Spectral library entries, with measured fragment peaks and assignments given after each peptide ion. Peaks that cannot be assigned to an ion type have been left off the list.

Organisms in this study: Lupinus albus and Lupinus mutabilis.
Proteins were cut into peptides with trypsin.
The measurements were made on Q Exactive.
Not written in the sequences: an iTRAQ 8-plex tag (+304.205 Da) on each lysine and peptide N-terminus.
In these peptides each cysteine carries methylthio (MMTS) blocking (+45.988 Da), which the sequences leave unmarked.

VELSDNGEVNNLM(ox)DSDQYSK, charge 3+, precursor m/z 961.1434
305.212	41	whole tag
342.179	20	internal NNL
404.280	64	b1
451.316	97	y1
533.323	50	b2
538.350	71	y2
646.404	41	b3
701.411	55	y3
733.433	19	b4
812.439	29	y4-NH3
829.464	24	y4
1019.530	23	b7
1031.530	33	y6
1120.573	14	a8
1130.550	17	b8-H2O
1146.554	59	y7
1148.571	100	b8
How sure: 0.90

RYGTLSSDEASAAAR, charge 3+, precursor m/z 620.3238
305.212	86	whole tag
448.268	26	b5++
475.267	53	y5
546.302	57	y6
592.820	100	b8++
614.316	87	p-H2O+++
657.334	80	b9++
675.330	48	y7
692.852	30	b10++
727.365	27	b11-H2O++
736.370	33	b11++
790.374	25	y8
877.394	32	y9
964.439	43	y10
How sure: 0.99

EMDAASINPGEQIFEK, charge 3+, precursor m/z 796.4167
305.212	35	whole tag
434.249	20	b1
451.317	100	y1
580.367	20	y2
626.349	23	y8++
680.330	22	b3
727.430	51	y3
822.393	20	b5
891.414	22	b6-H2O
909.417	25	b6
1136.553	53	b8
How sure: 0.99

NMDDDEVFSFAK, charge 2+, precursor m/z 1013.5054
305.211	35	whole tag
419.254	53	b1
451.318	100	y1
522.357	25	y2
550.292	24	b2
665.323	42	b3
780.347	31	b4
895.380	47	b5
903.520	19	y5
1002.582	12	y6
1005.004	51	p-NH3++
1024.414	51	b6
1123.488	45	b7
1270.564	27	b8
How sure: 0.99

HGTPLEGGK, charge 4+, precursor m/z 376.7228
221.641	37	b1++
226.163	25	y1++
250.151	37	b2++
254.674	16	y2++
291.671	60	b3-H2O++
300.674	100	b3++
305.212	50	whole tag
340.194	24	b4-H2O++
349.201	25	b4++
405.743	25	b5++
414.275	9	a1
442.274	29	b1
451.317	89	y1
508.339	19	y2
565.358	33	y3
582.329	30	b3-H2O
600.339	35	b3
676.391	10	y4-H2O
How sure: 0.99